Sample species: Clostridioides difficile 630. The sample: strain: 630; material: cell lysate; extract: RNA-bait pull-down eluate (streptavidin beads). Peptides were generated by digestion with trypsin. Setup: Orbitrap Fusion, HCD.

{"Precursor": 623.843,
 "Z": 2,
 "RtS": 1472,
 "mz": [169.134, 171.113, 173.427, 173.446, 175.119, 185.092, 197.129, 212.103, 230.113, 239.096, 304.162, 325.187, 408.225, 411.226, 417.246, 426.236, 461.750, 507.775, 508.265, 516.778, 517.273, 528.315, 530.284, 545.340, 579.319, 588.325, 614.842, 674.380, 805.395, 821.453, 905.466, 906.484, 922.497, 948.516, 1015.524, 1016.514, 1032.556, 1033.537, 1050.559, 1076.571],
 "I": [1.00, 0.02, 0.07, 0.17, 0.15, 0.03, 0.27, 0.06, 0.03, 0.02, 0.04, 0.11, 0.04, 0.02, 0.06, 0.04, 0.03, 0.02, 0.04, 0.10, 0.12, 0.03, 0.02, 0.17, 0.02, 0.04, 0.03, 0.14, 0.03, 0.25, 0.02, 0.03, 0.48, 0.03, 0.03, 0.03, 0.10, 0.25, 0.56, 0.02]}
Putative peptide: (+26)-AVQTFEKLER
How sure: possible
Observed mass: 1245.671 Da
What each peak is: a2 at 169.134 | y1 at 175.119 | b2 at 197.129 | internal QT-H2O at 212.103 | internal QT at 230.113 | y2 at 304.162 | b3 at 325.187 | b4-H2O at 408.225 | y6++ at 411.226 | y3 at 417.246 | b4 at 426.236 | y7++ at 461.750 | y8-H2O++ at 516.778 | y8-NH3++ at 517.273 | y4-NH3 at 528.315 | y4 at 545.340 | p-H2O++ at 614.842 | y5 at 674.380 | y6 at 821.453 | y7-NH3 at 905.466 | y7 at 922.497 | y8-H2O at 1032.556 | y8-NH3 at 1033.537 | y8 at 1050.559